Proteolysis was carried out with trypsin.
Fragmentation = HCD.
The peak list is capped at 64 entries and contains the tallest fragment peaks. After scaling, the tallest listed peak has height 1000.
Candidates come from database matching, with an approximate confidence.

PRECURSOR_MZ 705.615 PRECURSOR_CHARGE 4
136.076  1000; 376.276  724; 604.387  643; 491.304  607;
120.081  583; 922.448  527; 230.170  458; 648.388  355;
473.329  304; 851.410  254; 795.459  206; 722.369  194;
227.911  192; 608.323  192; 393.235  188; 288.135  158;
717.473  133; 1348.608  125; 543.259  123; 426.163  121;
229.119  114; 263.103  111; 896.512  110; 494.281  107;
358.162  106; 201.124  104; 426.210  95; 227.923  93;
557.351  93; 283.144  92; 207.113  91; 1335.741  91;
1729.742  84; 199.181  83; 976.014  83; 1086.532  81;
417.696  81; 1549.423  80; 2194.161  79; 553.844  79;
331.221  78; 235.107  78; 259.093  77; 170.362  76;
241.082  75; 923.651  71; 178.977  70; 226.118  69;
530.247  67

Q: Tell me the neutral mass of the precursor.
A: (m/z − 1.00728) × 4 = 2818.431 Da.

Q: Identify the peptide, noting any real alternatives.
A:
#1 (tmt)-YTNNEAYFDVVEEIDAIIDK(tmt)	0.99

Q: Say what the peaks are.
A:
imm. F 120.081
imm. Y 136.076
internal VE-CO 201.124
internal AY-CO 207.113
internal VE 229.119
cleaved tag 230.170
internal AY 235.107
internal EE-H2O 241.082
internal EE 259.093
internal FD 263.103
internal VEE 358.162
y1 376.276
b1 393.235
internal YFD 426.163
y2 491.304
b2 494.281
y3 604.387
b3 608.323
y4 717.473
b4 722.369
b5 851.410
b6 922.448
y15-H2O^2+ 976.014